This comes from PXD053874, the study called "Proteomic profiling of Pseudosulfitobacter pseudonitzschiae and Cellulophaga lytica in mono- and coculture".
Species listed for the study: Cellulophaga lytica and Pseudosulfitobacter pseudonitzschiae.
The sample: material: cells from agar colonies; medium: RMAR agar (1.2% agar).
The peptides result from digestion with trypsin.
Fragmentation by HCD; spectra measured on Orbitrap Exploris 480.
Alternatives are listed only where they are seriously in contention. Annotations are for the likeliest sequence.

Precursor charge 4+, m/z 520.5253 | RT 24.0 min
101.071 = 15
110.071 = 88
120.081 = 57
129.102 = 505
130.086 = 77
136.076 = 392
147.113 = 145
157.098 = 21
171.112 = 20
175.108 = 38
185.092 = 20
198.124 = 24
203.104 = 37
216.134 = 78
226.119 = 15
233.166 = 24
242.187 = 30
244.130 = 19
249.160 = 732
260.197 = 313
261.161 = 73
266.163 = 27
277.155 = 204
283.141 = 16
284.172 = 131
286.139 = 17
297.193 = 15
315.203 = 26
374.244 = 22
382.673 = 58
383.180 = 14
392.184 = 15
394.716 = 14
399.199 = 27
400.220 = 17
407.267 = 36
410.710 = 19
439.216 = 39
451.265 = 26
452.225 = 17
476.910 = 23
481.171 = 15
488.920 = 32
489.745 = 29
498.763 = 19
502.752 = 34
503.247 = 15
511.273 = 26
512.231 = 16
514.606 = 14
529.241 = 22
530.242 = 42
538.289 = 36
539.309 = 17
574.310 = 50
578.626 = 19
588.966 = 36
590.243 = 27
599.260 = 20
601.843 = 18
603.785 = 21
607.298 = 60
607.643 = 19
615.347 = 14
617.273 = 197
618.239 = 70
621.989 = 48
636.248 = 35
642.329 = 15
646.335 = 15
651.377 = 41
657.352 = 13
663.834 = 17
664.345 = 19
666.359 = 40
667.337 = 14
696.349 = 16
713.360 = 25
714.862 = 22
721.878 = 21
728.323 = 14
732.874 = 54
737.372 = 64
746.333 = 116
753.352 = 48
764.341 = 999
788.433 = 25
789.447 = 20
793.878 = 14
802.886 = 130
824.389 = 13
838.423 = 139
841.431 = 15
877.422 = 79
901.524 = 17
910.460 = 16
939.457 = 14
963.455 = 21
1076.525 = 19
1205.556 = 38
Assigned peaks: y1 at 147.113 | y2 at 260.197 | y4 at 538.289 | y5 at 651.377 | y6 at 788.433 | y6(2+) at 394.716 | y7 at 901.524 | y7(2+) at 451.265 | y12(2+) at 732.874 | y12(3+) at 488.920 | y15(3+) at 588.966 | y16(3+) at 621.989 | b2 at 216.134 | b3 at 315.203 | b5(2+) at 244.130 | b6 at 615.347 | b8(2+) at 400.220 | b12(2+) at 646.335 | b13(2+) at 714.862 | b13(3+) at 476.910 | b14(3+) at 514.606 | b16(2+) at 910.460 | b16(3+) at 607.298 | y1-H2O at 129.102 | y1-NH3 at 130.086 | y2-H2O at 242.187 | b2-H2O at 198.124 | b3-H2O at 297.193 | internal IYD at 392.184 | internal HIYD at 529.241 | imm. H at 110.071 | imm. Y at 136.076
Matches:
- SKVGDKPSSYELHIYDIK | firm
Mods: none; Chemical formula: C94H147N23O30; Calculated mass: 2078.0684 Da; Mass error: +1.8 ppm; Explained intensity: 34%; Backbone bonds with an ion: 11 of 17
Probable second peptide in the scan: YIFSMDHK (2+, m/z 520.75): b2 at 277.155 | y2 at 284.172 | y3 at 399.199 | y4 at 530.242 | y5 at 617.273 | y6 at 764.341 | y7 at 877.422